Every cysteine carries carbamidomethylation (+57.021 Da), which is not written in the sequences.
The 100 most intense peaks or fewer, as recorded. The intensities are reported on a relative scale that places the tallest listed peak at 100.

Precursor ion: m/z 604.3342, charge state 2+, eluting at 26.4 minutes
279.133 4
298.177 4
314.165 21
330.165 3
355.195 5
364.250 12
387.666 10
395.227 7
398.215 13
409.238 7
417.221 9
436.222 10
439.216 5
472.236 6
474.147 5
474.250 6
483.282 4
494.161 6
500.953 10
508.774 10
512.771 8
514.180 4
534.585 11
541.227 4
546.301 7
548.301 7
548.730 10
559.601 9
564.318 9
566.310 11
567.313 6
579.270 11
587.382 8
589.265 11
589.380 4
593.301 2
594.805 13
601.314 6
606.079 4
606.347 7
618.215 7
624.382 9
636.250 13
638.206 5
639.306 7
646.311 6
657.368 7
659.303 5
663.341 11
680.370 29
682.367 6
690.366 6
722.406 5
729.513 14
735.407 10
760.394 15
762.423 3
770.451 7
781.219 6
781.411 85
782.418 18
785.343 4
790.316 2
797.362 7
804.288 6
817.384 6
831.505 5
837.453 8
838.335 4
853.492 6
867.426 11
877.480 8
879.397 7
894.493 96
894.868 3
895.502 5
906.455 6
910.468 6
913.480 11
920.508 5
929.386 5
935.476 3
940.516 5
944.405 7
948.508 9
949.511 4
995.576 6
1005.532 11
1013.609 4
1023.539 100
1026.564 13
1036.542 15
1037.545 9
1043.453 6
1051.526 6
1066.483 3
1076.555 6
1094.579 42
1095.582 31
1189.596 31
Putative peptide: LAEITQLYEK
P(correct): 0.99
Other candidates: n/a
Modified residues: none | Calculated monoisotopic mass: 1206.6496 Da | Precursor error: +3.5 ppm | Backbone bonds with an ion: 6 of 9 | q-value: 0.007 | Neutral mass: 1206.654 Da
Assignments:
| m/z | ion |
|---|---|
| 1023.539 | y8 |
| 894.493 | y7 |
| 781.411 | y6 |
| 1094.579 | y9 |
| 1095.582 | y9 M+1 |
| 680.370 | y5 |
| 314.165 | b3 |
| 782.418 | y6 M+1 |
| 1005.532 | y8-H2O |
| 663.341 | y5-NH3 |
| 877.480 | y7-NH3 |
| 409.238 | b4-H2O |
| 1076.555 | y9-H2O |
| 439.216 | y3 |
| 895.502 | y7 M+1 |

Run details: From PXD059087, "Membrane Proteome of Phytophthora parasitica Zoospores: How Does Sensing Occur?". Sampled organism(s): Phytophthora nicotianae. The sample: material: zoospore cell body membrane fraction; time: zoospore stage; medium: V8 liquid medium, then 2% water agar for 7 days, zoospores released in water; extract: membrane-enriched (Mem-PER), SDS-PAGE gel band in-gel tryptic digest. The proteins underwent trypsin digestion. The peptides were measured on timsTOF Pro.